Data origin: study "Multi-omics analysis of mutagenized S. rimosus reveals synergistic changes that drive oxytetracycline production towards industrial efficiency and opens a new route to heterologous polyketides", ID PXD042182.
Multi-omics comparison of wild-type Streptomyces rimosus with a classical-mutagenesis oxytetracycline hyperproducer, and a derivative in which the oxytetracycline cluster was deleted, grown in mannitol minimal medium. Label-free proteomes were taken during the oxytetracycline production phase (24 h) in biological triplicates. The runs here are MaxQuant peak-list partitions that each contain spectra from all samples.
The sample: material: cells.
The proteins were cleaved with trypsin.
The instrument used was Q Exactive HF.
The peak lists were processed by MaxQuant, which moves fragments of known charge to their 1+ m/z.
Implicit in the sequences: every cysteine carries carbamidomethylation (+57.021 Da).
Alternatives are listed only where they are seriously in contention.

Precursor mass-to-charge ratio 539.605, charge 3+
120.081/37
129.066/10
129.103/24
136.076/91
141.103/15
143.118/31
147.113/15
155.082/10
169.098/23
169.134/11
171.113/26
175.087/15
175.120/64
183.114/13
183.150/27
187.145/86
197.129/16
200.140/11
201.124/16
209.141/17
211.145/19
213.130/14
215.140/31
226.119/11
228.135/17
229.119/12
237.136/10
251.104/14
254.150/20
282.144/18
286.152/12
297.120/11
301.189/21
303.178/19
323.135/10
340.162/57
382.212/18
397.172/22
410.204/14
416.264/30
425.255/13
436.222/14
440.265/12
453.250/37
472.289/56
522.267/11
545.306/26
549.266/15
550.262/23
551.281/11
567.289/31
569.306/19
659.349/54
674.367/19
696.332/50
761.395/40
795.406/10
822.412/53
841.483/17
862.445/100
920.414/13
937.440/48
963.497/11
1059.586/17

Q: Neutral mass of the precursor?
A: 1615.793 Da. Working: subtract the proton mass 1.00728 from the m/z, then multiply by 3.

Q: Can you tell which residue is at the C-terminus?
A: R (arginine).

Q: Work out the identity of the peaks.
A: 175.12 [y1], 303.18 [y2], 416.26 [y3], 545.31 [y4], 659.35 [y5], 822.41 [y6], 937.44 [y7], 169.10 [b2], 226.12 [b3], 340.16 [b4], 453.25 [b5], 567.29 [b6], 795.41 [b8], 286.15 [y2-NH3], 920.41 [y7-NH3], 323.14 [b4-NH3], 436.22 [b5-NH3], 550.26 [b6-NH3], 141.10 [a2], 425.26 [a5], 136.08 [Imm-Y]

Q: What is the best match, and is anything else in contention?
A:
1) PAGNINIDYNEIQR: 99%

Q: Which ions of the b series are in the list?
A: b2, b3, b4, b5, b6 and b8.

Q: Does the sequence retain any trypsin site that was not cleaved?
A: Zero.

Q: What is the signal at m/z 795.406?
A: The ion at m/z 795.406 is b8, corresponding to the first 8 residues (PAGNINID), charge 1+.

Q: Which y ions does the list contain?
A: y1, y2, y3, y4, y5, y6 and y7.